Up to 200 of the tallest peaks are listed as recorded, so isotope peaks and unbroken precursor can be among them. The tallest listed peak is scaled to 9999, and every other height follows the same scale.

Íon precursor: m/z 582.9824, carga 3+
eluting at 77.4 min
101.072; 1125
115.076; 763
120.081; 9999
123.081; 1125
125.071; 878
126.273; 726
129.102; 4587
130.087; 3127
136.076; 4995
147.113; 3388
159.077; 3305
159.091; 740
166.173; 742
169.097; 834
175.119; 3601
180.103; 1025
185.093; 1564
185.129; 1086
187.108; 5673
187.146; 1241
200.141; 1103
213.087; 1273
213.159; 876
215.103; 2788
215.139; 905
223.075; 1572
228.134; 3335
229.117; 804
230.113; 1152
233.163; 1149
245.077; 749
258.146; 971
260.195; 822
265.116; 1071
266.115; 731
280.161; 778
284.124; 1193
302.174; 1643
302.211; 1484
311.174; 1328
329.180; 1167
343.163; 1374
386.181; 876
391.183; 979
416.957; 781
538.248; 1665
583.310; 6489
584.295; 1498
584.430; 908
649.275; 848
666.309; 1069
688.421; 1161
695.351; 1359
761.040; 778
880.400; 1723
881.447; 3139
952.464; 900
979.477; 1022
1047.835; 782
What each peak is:
y1 +K	147.113
y3 +DE	391.183
y4 +F	538.248
y5 +Q	666.309
y7 +DV	880.400
y8 +V	979.477
b3 +VTQ	329.180
y1-H2O	129.102
y1-NH3	130.087
y2-H2O	258.146
y5-NH3	649.275
b3-H2O	311.174
internal GAV	228.134
internal DVQ	343.163
immonium Q	101.072
immonium F	120.081
Candidate peptides:
1) VTQVIGAVVDVQFDEK [probable]
PTMs: none
Elemental formula: C78H127N19O26
Intensity explained: 36%
Cleavages seen: 7 of 15
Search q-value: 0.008
Protein: ATP synthase subunit beta (atpB, B7FS46)
Residues: 28-43
Species: Phaeodactylum tricornutum
Neutral mass: 1745.925 Da
Order not shown by the fragments: V1-Q3, V4-V8, D10-V11, D14-E15

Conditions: In terms of species, the sample is from Phaeodactylum tricornutum. Experimental condition: strain: Pt1 CCMP2561; material: cells; time: 7 days. enzyme=trypsin. The instrument in this experiment was Q Exactive HF; ions were fragmented by HCD.